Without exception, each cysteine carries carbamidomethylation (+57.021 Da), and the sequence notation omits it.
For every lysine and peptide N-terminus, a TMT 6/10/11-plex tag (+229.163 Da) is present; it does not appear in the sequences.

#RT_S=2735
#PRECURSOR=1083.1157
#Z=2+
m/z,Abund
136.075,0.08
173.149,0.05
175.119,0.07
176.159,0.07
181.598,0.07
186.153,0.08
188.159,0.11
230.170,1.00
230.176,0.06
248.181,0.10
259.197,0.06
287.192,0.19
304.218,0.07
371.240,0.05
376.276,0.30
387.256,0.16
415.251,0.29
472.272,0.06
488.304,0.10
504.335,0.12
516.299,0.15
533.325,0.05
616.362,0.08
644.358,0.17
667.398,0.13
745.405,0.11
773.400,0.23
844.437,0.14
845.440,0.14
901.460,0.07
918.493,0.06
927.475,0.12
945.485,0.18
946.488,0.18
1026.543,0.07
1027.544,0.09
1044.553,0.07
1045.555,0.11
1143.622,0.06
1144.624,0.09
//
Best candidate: GQTQEATVVLEIYQK (prob. 99%)
Mods: only the fixed ones; Elemental formula: C91[13C]8H163N21[15N]2O30; Error: +1.1 ppm; Cleavages seen: 12 of 14; Protein match: Neural cell adhesion molecule 2 (Ncam2, Q6RKB3); Location: 100-114
Peak identities:
| m/z | ion |
|---|---|
| 136.075 | imm. Y |
| 230.170 | intact tag |
| 259.197 | a1 |
| 287.192 | b1 |
| 376.276 | y1 |
| 387.256 | a2 |
| 415.251 | b2 |
| 488.304 | a3 |
| 504.335 | y2 |
| 516.299 | b3 |
| 616.362 | a4 |
| 644.358 | b4 |
| 667.398 | y3 |
| 745.405 | a5 |
| 773.400 | b5 |
| 844.437 | b6 |
| 845.440 | b6 13C |
| 927.475 | b7-H2O |
| 945.485 | b7 |
| 946.488 | b7 13C |
| 1026.543 | b8-H2O |
| 1044.553 | b8 |
| 1143.622 | b9 |

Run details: The sample was sourced from Rattus norvegicus. Conditions of this sample: material: whole brain. For digestion, trypsin was used. The instrument was Orbitrap Fusion, and the fragmentation method was HCD.